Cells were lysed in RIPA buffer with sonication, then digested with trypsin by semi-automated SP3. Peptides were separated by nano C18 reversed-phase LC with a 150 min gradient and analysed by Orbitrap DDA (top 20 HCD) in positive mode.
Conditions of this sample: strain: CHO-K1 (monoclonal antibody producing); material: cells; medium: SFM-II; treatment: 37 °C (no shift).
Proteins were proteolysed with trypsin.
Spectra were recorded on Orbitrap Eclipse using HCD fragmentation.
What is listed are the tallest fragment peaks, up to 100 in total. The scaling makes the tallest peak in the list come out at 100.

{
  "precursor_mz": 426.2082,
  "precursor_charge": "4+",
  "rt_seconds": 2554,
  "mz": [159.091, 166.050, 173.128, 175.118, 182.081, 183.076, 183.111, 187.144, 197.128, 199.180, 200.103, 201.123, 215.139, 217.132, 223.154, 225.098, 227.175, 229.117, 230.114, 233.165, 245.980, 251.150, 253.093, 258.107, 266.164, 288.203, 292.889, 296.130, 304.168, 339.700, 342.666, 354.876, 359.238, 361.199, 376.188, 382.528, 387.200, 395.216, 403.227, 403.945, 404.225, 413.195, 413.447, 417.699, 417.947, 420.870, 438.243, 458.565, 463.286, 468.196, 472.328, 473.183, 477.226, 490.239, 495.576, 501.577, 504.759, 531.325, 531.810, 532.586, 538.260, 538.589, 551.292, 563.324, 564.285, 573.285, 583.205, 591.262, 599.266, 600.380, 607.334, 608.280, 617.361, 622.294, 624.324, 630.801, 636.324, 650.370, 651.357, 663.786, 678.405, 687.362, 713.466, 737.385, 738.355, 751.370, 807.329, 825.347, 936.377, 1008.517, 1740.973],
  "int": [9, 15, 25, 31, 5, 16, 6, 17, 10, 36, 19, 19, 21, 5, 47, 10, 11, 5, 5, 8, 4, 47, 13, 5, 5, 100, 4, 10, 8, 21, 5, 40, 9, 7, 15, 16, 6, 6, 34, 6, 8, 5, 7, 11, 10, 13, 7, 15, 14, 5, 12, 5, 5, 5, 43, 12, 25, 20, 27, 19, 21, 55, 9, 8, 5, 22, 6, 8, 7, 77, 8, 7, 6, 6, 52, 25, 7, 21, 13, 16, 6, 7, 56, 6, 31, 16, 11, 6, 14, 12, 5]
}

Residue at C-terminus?
It is arginine (R).

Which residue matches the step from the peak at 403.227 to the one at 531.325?
The spacing of 128.098 matches lysine (K), whose residue mass is 128.095.

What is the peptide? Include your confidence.
AQEIDHSNEFKDLR (99%)

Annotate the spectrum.
175.12 y1, 183.08 b2-NH3, 200.10 b2, 266.16 y4++, 288.20 y2, 339.70 y5++, 382.53 y9+++, 395.22 y6-H2O++, 403.23 y3, 404.23 y6++, 420.87 y10+++, 458.57 y11+++, 501.58 y12+++, 504.76 y8++, 531.33 y4, 564.29 y9-H2O++, 573.29 y9++, 622.29 y10-NH3++, 630.80 y10++, 678.41 y5, 1008.52 y8

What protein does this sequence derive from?
Isovaleryl-CoA dehydrogenase, mitochondrial (Ivd, A0A9J7G720), residues 64 to 77.

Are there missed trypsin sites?
missed=1; after K11.

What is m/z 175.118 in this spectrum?
The m/z 175.118 peak is y1, meaning the last residue (R), charge 1+.

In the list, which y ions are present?
y1, y2, y3, y4, y5, y6, y8, y9, y10, y11 and y12.